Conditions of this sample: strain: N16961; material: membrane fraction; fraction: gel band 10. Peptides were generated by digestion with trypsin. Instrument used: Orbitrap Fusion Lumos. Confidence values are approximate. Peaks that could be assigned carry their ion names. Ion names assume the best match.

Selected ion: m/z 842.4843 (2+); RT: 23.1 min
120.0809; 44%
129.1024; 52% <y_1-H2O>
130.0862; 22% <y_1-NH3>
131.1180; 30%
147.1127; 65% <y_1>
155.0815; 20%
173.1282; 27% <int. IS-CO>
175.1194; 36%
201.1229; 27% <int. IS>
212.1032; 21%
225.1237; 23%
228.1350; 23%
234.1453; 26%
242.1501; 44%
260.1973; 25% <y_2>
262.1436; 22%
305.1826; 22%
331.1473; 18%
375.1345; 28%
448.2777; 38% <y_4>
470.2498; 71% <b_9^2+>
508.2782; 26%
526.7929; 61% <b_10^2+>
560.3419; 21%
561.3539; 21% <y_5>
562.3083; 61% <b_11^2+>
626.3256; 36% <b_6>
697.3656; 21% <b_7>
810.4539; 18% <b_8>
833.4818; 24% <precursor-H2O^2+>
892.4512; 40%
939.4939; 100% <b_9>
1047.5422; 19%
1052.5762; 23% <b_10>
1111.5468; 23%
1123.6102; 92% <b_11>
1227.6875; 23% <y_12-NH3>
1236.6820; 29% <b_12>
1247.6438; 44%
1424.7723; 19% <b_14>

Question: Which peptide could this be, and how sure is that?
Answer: RPVSADAIELAISTIK, 99%

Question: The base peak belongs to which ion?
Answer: m/z 939.4939 is due to b_9, that is, the first 9 residues (RPVSADAIE), charge 1+.